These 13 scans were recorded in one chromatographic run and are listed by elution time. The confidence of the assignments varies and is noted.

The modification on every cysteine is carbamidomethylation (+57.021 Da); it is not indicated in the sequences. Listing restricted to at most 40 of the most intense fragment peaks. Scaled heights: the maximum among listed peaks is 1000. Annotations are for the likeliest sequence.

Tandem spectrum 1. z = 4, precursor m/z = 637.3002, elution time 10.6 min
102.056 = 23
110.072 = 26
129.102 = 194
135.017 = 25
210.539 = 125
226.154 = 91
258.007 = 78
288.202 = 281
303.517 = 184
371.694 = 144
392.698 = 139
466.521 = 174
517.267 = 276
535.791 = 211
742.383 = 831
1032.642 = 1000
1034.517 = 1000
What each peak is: 742.383 = y6; 288.202 = y2; 517.267 = y9 2+; 371.694 = y6 2+; 110.072 = Imm-H; 102.056 = Imm-E
Top candidate: IKEEDDEGEDQPKPGHPNQDLR - 0.60 / something unlisted - 0.40

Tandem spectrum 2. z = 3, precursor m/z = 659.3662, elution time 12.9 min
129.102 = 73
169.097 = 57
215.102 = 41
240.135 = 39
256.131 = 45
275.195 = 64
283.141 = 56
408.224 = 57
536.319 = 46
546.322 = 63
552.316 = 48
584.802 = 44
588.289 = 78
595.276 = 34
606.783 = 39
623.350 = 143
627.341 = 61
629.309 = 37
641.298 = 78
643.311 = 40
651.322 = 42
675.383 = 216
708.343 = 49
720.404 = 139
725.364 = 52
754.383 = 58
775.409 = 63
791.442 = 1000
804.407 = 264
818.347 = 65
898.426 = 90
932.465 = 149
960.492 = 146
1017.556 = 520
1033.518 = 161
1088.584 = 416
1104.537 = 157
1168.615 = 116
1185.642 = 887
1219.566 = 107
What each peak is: 791.442 = b9; 1185.642 = y11; 1017.556 = y9; 1088.584 = y10; 720.404 = b8; 1168.615 = y11-NH3; 129.102 = y1-H2O; 408.224 = int PAPAA; 169.097 = int PA; 283.141 = int PAN; 552.316 = b6; 256.131 = b3; 240.135 = int APA
Top candidate: SPAKPAPAAPANLDTEVAKK - 0.90
Modifications: none | Mass error: +1.5 ppm | Backbone bonds with an ion: 6 of 19 | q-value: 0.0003 | Residues the ladder does not order: S1-A3, K4-A6, P7-A8, N12-K20
Probable co-eluting peptide: VDATQEESLAQK, charge 2, m/z 659.83; its peaks: 215.102 = b2; 546.322 = y5; 804.407 = y7; 932.465 = y8; 1033.518 = y9

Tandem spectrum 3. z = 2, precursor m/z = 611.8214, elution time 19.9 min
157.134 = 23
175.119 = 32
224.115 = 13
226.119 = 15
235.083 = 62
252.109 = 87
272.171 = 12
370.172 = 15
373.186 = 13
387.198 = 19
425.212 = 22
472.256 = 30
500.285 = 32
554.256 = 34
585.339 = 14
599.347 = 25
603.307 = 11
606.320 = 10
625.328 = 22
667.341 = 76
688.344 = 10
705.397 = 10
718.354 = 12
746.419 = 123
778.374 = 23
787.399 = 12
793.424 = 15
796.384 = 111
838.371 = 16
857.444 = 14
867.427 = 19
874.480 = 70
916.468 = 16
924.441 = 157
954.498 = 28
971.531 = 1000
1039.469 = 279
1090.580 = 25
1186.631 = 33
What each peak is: 971.531 = y8; 746.419 = y6; 252.109 = b2; 874.480 = y7; 235.083 = b2-NH3; 175.119 = y1; 500.285 = y4; 472.256 = int PQFV; 954.498 = y8-NH3; 599.347 = y5; 1090.580 = y9-H2O; 387.198 = y3; 916.468 = b8-NH3; 370.172 = y3-NH3; 226.119 = int PQ; 585.339 = int PQFVL; 857.444 = y7-NH3; 224.115 = a2; 373.186 = int PQF; 603.307 = parent-NH3 2+
Top candidate: NHPQFVLPDR - 0.99
Modifications: none | Mass error: +2.3 ppm | Backbone bonds with an ion: 7 of 9 | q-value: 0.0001 | Residues the ladder does not order: N1-H2, P8-D9

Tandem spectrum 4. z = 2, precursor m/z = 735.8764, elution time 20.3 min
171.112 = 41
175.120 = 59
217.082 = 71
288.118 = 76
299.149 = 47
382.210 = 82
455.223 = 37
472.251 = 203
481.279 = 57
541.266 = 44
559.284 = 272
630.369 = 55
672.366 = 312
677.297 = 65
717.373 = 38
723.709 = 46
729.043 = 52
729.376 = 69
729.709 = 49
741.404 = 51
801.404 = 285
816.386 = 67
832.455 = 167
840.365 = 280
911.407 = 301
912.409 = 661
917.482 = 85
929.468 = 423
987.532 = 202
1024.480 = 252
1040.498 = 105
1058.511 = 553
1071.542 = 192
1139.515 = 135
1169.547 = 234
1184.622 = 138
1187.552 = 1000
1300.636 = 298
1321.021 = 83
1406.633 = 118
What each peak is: 1187.552 = y10; 1058.511 = y9; 929.468 = y8; 672.366 = y6; 1300.636 = y11; 801.404 = y7; 559.284 = y5; 1169.547 = y10-H2O; 472.251 = y4; 1040.498 = y9-H2O; 175.120 = y1; 171.112 = b2; 455.223 = y4-NH3
Top candidate: AVIEEQELSPEAR - 0.99
Modifications: none | Mass error: +1.4 ppm | Backbone bonds with an ion: 9 of 12 | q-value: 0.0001 | Residues the ladder does not order: A1-V2, P10-A12

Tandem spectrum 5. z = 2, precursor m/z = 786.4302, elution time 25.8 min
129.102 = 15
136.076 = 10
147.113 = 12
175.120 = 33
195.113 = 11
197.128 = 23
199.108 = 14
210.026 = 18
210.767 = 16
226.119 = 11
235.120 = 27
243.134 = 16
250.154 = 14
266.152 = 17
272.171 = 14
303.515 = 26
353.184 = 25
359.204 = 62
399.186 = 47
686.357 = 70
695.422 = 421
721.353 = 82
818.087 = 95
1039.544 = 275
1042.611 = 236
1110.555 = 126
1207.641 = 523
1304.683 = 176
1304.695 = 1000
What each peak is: 1304.695 = y14; 1207.641 = y13; 1039.544 = y11; 175.120 = y1; 197.128 = b2; 250.154 = b3-H2O; 272.171 = y2; 195.113 = int PP
Top candidate: VPAPPAPAAAEASGIPR - 0.90
Modifications: none | Mass error: -0.6 ppm | Backbone bonds with an ion: 6 of 16 | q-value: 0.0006 | Residues the ladder does not order: V1-P2, P5-A6, P7-I15

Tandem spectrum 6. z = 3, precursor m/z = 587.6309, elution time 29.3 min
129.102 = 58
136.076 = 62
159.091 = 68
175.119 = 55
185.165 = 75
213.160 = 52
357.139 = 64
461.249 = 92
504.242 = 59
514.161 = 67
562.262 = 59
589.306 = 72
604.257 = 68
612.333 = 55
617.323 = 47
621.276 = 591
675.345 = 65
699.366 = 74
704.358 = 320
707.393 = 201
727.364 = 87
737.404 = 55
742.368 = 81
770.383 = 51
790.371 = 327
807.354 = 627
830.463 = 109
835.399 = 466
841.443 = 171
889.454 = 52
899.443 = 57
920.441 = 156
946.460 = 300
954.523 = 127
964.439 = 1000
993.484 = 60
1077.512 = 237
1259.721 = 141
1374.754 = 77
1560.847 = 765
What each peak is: 807.354 = y6; 621.276 = y5; 841.443 = b9; 920.441 = y7; 954.523 = b10; 461.249 = y4; 159.091 = Imm-W; 604.257 = y5-NH3; 357.139 = int PGSD; 175.119 = y1
Top candidate: VKPGSDVSALWCQTGR - 0.90
Modifications: only the fixed ones | Mass error: +1.9 ppm | Backbone bonds with an ion: 5 of 15 | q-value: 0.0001 | Residues the ladder does not order: V1-A9, Q13-G15

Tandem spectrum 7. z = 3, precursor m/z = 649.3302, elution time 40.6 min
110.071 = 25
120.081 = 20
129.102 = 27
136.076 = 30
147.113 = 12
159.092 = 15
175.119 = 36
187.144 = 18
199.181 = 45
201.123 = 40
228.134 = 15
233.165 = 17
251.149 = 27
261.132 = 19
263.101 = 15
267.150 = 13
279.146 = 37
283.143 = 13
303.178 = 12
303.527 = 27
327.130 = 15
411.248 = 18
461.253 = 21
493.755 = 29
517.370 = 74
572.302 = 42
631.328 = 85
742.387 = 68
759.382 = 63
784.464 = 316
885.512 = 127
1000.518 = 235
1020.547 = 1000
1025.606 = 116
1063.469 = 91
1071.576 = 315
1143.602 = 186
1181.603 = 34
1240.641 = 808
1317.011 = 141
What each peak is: 1240.641 = y11; 1143.602 = y10; 631.328 = y5; 759.382 = y6; 572.302 = y10 2+; 201.123 = b2; 279.146 = y4-NH3 2+; 175.119 = y1; 136.076 = Imm-Y; 110.071 = Imm-H; 411.248 = y3
Top candidate: TVINYDPPSSLQGYVHR - 0.90
Modifications: none | Mass error: -0.3 ppm | Backbone bonds with an ion: 7 of 16 | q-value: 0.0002 | Residues the ladder does not order: T1-V2, I3-D6, P8-L11, G13-Y14, V15-H16

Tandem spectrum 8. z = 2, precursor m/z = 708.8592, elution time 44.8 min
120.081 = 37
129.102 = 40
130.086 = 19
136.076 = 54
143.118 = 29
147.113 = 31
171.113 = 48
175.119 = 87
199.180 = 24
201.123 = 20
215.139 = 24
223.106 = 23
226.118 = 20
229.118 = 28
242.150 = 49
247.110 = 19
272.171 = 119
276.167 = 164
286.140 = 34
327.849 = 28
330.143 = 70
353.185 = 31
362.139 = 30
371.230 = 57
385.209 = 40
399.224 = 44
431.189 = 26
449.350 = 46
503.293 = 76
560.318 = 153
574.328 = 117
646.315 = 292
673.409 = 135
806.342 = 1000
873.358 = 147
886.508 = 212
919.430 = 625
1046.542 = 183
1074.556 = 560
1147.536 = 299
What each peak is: 806.342 = y7; 919.430 = y8; 1147.536 = y10; 646.315 = y6; 276.167 = y2; 175.119 = y1; 171.113 = int GL; 399.224 = int GLDL; 385.209 = b4; 129.102 = a2; 286.140 = int GLD; 143.118 = int GL-CO; 229.118 = int LD; 201.123 = int LD-CO
Top candidate: VGLDLICGPTDTR - 0.99
Modifications: only the fixed ones | Mass error: -2.8 ppm | Backbone bonds with an ion: 7 of 12 | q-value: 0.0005 | Residues the ladder does not order: V1-L3, G8-D11

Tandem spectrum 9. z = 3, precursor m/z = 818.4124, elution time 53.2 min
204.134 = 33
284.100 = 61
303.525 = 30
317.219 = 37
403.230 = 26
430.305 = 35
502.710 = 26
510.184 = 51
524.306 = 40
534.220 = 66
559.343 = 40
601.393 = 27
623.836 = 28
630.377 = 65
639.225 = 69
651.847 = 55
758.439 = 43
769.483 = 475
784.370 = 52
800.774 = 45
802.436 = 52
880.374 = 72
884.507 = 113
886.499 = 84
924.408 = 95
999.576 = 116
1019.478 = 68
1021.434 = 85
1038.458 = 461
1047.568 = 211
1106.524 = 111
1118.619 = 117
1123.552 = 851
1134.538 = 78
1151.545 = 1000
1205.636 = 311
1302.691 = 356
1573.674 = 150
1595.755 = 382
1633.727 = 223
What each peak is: 1151.545 = b11; 1123.552 = a11; 769.483 = y7; 1038.458 = b10; 1302.691 = y12; 1205.636 = y11; 1047.568 = y9; 1118.619 = y10; 884.507 = y8; 1021.434 = b10-NH3; 880.374 = b8; 534.220 = int PSAYD; 651.847 = y12 2+; 524.306 = int PAIEL; 601.393 = y5
Top candidate: NPNGPREDTGLPSAYDPAIELVK - 0.90
Modifications: none | Mass error: -3.3 ppm | Backbone bonds with an ion: 9 of 22 | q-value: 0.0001 | Residues the ladder does not order: N1-D8, T9-G10, P17-A18, I19-K23

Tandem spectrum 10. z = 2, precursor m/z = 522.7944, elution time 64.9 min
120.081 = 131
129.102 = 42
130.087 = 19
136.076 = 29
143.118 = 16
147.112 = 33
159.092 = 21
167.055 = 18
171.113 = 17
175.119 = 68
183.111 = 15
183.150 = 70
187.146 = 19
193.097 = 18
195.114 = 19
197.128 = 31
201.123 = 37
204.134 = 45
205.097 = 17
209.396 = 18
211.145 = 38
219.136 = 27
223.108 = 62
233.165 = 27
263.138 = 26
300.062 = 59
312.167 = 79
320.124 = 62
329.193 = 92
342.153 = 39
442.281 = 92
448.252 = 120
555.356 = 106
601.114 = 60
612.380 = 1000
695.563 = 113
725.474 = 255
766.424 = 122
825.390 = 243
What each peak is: 612.380 = y6; 725.474 = y7; 120.081 = Imm-F; 555.356 = y5; 329.193 = y3; 442.281 = y4; 312.167 = y3-NH3; 183.150 = int LP-CO; 175.119 = y1; 320.124 = b3; 211.145 = int LP; 171.113 = int LG; 143.118 = int LG-CO
Top candidate: GDFLGLLPGR - 0.99
Modifications: none | Mass error: -2.0 ppm | Backbone bonds with an ion: 6 of 9 | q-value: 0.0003 | Residues the ladder does not order: G1-F3, P8-G9

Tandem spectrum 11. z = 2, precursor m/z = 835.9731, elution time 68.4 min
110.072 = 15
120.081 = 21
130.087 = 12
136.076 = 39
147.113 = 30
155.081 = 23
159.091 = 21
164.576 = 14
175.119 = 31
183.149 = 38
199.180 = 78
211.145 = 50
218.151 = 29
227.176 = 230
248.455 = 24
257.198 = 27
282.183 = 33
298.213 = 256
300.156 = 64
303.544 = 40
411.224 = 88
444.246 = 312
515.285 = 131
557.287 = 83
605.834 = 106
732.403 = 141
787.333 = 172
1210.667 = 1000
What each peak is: 1210.667 = y12; 444.246 = y4; 298.213 = b3; 227.176 = b2; 515.285 = y5; 605.834 = y12 2+; 411.224 = int PLAE; 199.180 = a2; 211.145 = int PL; 136.076 = Imm-Y; 183.149 = int PL-CO; 282.183 = int PLA; 147.113 = y1; 218.151 = y2; 130.087 = y1-NH3
Top candidate: LLAYPLAETLAAPEAK - 0.90
Modifications: none | Mass error: +1.5 ppm | Backbone bonds with an ion: 7 of 15 | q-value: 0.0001 | Residues the ladder does not order: P5-A11, P13-E14

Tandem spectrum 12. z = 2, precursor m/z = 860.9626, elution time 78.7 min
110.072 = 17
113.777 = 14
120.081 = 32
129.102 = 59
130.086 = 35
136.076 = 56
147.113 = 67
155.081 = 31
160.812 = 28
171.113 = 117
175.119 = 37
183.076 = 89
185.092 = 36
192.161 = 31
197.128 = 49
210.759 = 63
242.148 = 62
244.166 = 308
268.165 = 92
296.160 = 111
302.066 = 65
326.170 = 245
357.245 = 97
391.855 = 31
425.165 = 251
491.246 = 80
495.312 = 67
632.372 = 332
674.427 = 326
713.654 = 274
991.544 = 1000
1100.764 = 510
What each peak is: 991.544 = y9; 674.427 = y6; 244.166 = y2; 326.170 = int PDL; 171.113 = b2; 357.245 = y3; 147.113 = y1; 242.148 = b3; 129.102 = y1-H2O; 136.076 = Imm-Y; 130.086 = y1-NH3; 120.081 = Imm-F
Top candidate: LGAPDLYTSEIGFLPK - 0.90
Modifications: none | Mass error: +1.3 ppm | Backbone bonds with an ion: 7 of 15 | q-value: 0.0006 | Residues the ladder does not order: L1-G2, P4-Y7, T8-E10, I11-F13

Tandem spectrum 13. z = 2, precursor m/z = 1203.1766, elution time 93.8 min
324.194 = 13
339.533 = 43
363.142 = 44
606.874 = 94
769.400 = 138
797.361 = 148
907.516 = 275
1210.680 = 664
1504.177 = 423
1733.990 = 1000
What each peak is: 1733.990 = y19; 1210.680 = y14; 769.400 = b8
Top candidate: LAPDGAFPLLVTPAGAGLTAAGPSLK - 0.60 / something unlisted - 0.40

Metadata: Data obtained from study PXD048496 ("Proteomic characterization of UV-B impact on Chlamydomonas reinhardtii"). The sample is from Chlamydomonas reinhardtii. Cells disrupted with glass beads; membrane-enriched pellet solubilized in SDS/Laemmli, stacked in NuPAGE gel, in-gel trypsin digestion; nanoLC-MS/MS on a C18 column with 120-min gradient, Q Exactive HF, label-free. Peptides were generated by digestion with trypsin. Acquisition instrument: Q Exactive HF.